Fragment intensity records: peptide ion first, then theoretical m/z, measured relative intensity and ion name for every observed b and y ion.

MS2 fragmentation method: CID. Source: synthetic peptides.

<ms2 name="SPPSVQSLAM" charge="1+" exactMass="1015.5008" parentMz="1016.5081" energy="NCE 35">
<Mz>468.245 549.270 596.304 648.339 683.336 735.371 796.420 832.423 867.457 929.476</Mz>
<y>0.040 0.070 0.200 0.040 0.130 0.010 1.000 0.240 0.950 0.060</y>
<ion>"b5+" "y5+" "b6+" "y6+" "b7+" "y7+" "b8+" "y8+" "b9+" "y9+"</ion>
</ms2>

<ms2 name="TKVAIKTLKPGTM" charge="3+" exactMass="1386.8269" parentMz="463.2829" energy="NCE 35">
<Mz>150.058 230.150 251.106 321.221 323.683 329.218 371.745 374.207 400.255 405.180 428.287 438.255 492.334 494.797 513.340 530.315 533.275 540.861 569.371 579.849 619.895 641.434 643.897 646.359 747.407 855.566 875.502</Mz>
<y>0.070 0.180 0.010 0.050 0.060 0.070 0.070 0.150 0.050 0.180 0.030 0.100 0.030 0.090 0.340 0.260 0.270 0.020 0.020 1.000 0.700 0.400 0.080 0.350 0.320 0.010 0.020</y>
<ion>"y1+" "b2+" "y2+" "b6++" "y6++" "b3+" "b7++" "y7++" "b4+" "y4+" "b8++" "y8++" "b9++" "y9++" "b5+" "y10++" "y5+" "b10++" "b11++" "y11++" "b12++" "b6+" "y12++" "y6+" "y7+" "b8+" "y8+"</ion>
</ms2>

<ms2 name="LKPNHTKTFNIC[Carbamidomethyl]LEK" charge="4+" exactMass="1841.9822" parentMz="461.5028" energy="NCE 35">
<Mz>147.113 195.123 197.452 242.186 273.833 275.139 276.155 295.674 331.681 346.198 356.538 384.874 389.239 410.245 418.557 432.247 453.282 485.591 502.257 523.285 534.303 549.270 566.299 577.307 590.341 591.325 627.332 647.867 662.354 695.861 727.882 776.397 784.424 923.466</Mz>
<y>0.032 0.016 0.063 0.159 0.016 0.063 0.032 0.032 0.111 0.016 0.016 0.032 0.349 0.048 0.032 0.111 0.428 0.048 0.032 0.397 1.000 0.635 0.063 0.238 0.048 0.254 0.143 0.095 0.143 0.095 0.063 0.048 0.032 0.016</y>
<ion>"y1+" "y3++" "b5+++" "b2+" "b7+++" "y4++" "y2+" "b5++" "y5++" "b6++" "b9+++" "y9+++" "y3+" "b7++" "y10+++" "b11+++" "b4+" "b12+++" "y12+++" "b13+++" "b9++" "y4+" "b14+++" "y14+++" "b5+" "b10++" "y10++" "b11++" "y5+" "y11++" "b12++" "y6+" "b13++" "y7+"</ion>
</ms2>